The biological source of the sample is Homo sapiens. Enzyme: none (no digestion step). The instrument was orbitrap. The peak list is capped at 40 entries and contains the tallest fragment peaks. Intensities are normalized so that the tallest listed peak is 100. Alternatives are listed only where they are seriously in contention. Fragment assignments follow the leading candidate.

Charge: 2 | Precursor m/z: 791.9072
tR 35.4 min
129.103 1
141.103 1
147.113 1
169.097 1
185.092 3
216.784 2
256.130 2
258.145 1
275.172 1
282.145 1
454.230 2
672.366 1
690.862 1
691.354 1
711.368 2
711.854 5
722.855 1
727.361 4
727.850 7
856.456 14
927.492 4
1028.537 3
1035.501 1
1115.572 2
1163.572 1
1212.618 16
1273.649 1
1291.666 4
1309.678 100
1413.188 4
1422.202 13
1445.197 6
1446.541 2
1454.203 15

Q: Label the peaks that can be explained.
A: 147.113 is y1 +K, 275.172 is y2 +Q, 672.366 is y7, 856.456 is y9 +PS, 927.492 is y10 +A, 1028.537 is y11 +T, 1115.572 is y12 +S, 1212.618 is y13 +P, 1309.678 is y14 +P, 690.862 is y15^2 +A, 727.361 is b8, 129.103 is y1-H2O, 258.145 is y2-NH3, 1291.666 is y14-H2O, 185.092 is b2-H2O, 256.130 is b3-H2O, 141.103 is AP-CO internal, 169.097 is AP internal, 282.145 is PPS internal, 454.230 is PPSTA internal

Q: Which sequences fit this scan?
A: TTAPPSTAPSGPGSVQK
Posterior probability: 99%
Also possible: -